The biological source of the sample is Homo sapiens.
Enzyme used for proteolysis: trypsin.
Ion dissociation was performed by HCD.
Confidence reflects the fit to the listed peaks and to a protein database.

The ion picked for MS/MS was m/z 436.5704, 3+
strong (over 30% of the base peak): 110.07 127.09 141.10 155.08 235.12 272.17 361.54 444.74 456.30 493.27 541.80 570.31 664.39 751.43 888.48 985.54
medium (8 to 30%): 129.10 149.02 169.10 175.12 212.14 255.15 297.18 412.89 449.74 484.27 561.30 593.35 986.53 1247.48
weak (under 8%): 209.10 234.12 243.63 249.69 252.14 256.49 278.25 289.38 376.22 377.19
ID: APGPPHSAHALPR
P(correct): 0.99
Elemental formula: C58H90N20O15; Precursor mass error: -0.1 ppm; Backbone bonds with an ion: 11 of 12; Protein match: G2 and S phase-expressed protein 1 (GTSE1, Q9NYZ3); Species: Homo sapiens; Order taken from the database: A10-L11
Peaks accounted for: y9 = 985.54 | internal PG-CO = 127.09 | y7 = 751.43 | internal PG = 155.08 | imm H = 110.07 | y9++ = 493.27 | y4 = 456.30 | y8++ = 444.74 | y10++ = 541.80 | a2 = 141.10 | y8 = 888.48 | y11++ = 570.31 | y10+++ = 361.54 | y6 = 664.39 | internal PH = 235.12 | y2 = 272.17 | y5 = 593.35 | y5++ = 297.18 | y9-H2O++ = 484.27 | y2-NH3 = 255.15 | y1 = 175.12 | b2 = 169.10 | y12+++ = 412.89 | y11-H2O++ = 561.30 | y7++ = 376.22 | internal PGP = 252.14 | internal AH = 209.10